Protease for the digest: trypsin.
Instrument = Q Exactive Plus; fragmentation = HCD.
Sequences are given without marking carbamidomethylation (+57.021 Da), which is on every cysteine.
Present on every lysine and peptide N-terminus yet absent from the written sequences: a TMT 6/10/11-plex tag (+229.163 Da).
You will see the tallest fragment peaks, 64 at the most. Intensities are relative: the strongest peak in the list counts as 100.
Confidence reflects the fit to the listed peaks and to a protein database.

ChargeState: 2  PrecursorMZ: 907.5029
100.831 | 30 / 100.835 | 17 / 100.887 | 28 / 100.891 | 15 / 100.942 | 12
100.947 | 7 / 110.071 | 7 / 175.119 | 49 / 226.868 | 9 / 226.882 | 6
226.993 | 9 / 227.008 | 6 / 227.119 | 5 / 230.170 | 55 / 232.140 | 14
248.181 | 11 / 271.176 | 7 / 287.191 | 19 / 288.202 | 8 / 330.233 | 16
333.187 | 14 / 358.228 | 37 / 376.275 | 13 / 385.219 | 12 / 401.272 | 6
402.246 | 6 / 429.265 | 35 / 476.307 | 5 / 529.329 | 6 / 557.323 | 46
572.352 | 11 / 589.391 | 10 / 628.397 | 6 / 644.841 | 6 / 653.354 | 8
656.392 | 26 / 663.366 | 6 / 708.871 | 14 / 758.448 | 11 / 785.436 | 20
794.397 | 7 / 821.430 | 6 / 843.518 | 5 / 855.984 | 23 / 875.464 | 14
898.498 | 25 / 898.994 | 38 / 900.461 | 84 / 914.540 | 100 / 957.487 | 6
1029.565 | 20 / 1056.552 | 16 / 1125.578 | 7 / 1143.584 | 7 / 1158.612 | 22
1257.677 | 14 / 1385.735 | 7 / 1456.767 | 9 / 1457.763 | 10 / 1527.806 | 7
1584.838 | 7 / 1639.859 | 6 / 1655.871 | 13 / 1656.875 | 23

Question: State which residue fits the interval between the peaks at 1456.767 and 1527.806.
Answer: That is a gap of 71.039, so it matches alanine (A) (residue mass 71.037).

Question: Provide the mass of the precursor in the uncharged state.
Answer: By the relation M = (m/z − 1.00728) × 2, M is 1812.991 Da.

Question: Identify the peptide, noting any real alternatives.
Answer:
* GAAQVEDGVSVGLNIR (99%)

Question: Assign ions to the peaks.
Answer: 175.119 -> y1 | 288.202 -> y2 | 402.246 -> y3 | 572.352 -> y5 | 758.448 -> y7 | 914.540 -> y9 | 1029.565 -> y10 | 1158.612 -> y11 | 1257.677 -> y12 | 1385.735 -> y13 | 1456.767 -> y14 | 1527.806 -> y15 | 287.191 -> b1 | 358.228 -> b2 | 429.265 -> b3 | 557.323 -> b4 | 656.392 -> b5 | 785.436 -> b6 | 900.461 -> b7 | 957.487 -> b8 | 1056.552 -> b9 | 1143.584 -> b10 | 271.176 -> y2-NH3 | 385.219 -> y3-NH3 | 1125.578 -> b10-H2O | 330.233 -> a2 | 401.272 -> a3 | 529.329 -> a4 | 628.397 -> a5 | 898.498 -> prec-H2O²⁺ | 898.994 -> prec-NH3²⁺ | 230.170 -> tag ion | 1457.763 -> y14 13C

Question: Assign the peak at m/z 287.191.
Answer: The ion b1 gives the peak at m/z 287.191; it corresponds to the first residue (G), charge 1+.

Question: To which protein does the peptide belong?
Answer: Cytokinin riboside 5'-monophosphate phosphoribohydrolase (DQK91_08180, A0A6P1ZHA0), residues 89 to 104 (not unique: other genes encoding it, 1).

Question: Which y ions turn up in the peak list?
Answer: y1, y2, y3, y5, y7, y9, y10, y11, y12, y13, y14 and y15.

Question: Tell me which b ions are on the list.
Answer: b1, b2, b3, b4, b5, b6, b7, b8, b9 and b10.